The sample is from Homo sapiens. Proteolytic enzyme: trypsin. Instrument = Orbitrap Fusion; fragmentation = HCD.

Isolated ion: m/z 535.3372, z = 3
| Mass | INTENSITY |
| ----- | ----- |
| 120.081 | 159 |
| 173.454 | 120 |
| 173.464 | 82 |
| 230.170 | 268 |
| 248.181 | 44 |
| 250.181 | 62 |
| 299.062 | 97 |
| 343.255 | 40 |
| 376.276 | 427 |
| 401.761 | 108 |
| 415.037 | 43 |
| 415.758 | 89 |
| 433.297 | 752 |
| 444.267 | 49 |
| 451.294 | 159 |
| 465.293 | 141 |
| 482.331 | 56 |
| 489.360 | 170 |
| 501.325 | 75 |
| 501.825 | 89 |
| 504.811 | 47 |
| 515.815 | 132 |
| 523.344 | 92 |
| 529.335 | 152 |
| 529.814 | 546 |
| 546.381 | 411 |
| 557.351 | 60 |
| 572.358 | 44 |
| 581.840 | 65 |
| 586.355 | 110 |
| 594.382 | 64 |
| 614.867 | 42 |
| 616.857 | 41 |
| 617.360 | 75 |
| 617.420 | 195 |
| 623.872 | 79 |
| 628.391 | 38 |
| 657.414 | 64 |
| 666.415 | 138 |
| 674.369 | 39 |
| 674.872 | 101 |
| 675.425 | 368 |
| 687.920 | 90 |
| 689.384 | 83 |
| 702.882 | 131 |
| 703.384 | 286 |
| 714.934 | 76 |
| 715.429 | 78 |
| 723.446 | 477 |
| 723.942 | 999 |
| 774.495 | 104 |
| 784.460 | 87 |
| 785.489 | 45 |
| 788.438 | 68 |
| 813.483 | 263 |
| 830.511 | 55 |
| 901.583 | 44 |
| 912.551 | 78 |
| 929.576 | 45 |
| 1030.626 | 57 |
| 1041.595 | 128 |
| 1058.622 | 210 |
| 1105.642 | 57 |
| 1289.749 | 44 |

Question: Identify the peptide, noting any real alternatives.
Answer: [+229.1629]-LRPSFVEIGK[+229.1629]
Chance of being right: 99%

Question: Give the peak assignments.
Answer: 376.276 -> y1, 433.297 -> y2, 546.381 -> y3, 675.425 -> y4, 774.495 -> y5, 1105.642 -> y8, 343.255 -> b1, 250.181 -> b2++, 830.511 -> b5, 415.758 -> b5++, 929.576 -> b6, 465.293 -> b6++, 1058.622 -> b7, 529.814 -> b7++, 586.355 -> b8++, 614.867 -> b9++, 657.414 -> y4-H2O, 482.331 -> b2-NH3, 666.415 -> b4-NH3, 813.483 -> b5-NH3, 912.551 -> b6-NH3, 1041.595 -> b7-NH3, 901.583 -> a6, 1030.626 -> a7, 529.335 -> precursor-H2O+++, 120.081 -> Imm-F, 230.170 -> intact tag

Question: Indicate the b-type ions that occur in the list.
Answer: b1, b2, b5, b6, b7, b8 and b9.

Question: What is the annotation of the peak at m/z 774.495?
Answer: The ion y5 gives the peak at m/z 774.495; it corresponds to the last 5 residues (VEIGK), charge 1+.

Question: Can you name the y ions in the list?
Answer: y1, y2, y3, y4, y5 and y8.

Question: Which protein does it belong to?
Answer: Dual specificity testis-specific protein kinase 2 (TESK2, Q96S53), residues 298 to 307.